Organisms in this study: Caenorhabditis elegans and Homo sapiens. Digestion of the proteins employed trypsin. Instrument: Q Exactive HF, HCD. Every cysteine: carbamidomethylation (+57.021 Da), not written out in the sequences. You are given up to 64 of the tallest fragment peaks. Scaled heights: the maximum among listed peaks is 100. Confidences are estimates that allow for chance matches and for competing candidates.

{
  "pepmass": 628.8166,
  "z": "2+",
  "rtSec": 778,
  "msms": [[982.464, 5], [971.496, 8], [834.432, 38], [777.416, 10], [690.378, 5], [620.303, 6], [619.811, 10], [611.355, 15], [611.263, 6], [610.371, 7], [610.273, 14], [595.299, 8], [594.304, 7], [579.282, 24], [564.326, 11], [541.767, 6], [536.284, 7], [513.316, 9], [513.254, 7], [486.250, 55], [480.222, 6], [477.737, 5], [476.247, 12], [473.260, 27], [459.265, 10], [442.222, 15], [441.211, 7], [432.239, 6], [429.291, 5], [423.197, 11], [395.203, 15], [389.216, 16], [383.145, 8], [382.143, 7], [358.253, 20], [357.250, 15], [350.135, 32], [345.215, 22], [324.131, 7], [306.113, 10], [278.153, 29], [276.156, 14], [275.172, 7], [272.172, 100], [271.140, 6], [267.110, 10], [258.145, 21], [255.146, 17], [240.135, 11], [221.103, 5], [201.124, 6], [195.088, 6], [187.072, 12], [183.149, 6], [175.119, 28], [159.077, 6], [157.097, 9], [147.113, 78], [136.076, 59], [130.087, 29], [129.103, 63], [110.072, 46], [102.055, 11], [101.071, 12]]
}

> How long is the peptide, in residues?
13 amino acid residues.

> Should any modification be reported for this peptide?
No, none.

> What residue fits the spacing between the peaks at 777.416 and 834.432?
Gap 57.016: glycine (G), residue mass 57.021.

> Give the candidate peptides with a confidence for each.
VGEHGSTLSGGQK
Match probability: 0.99

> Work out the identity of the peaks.
  147.11 y1 +K
  275.17 y2 +Q
  389.22 y4 +GG
  476.25 y5 +S
  690.38 y7 +TL
  777.42 y8 +S
  834.43 y9 +G
  971.50 y10 +H
  486.25 y10^2
  579.28 y12^2 +GE
  157.10 b2 +VG
  423.20 b4 +EH
  480.22 b5 +G
  982.46 b11
  130.09 y1-NH3
  477.74 y10-NH3^2
  541.77 y11-H2O^2
  129.10 a2
  258.15 a3
  395.20 a4
  619.81 parent-H2O^2
  620.30 parent-NH3^2
  159.08 int GE-CO
  187.07 int GE
  195.09 int HG
  201.12 int LS
  267.11 int EH
  324.13 int GEH
  101.07 immonium Q
  102.06 immonium E
  110.07 immonium H

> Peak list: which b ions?
b2, b4, b5 and b11.

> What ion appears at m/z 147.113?
You are looking at y1 at m/z 147.113, which corresponds to the last residue (K), charge 1+.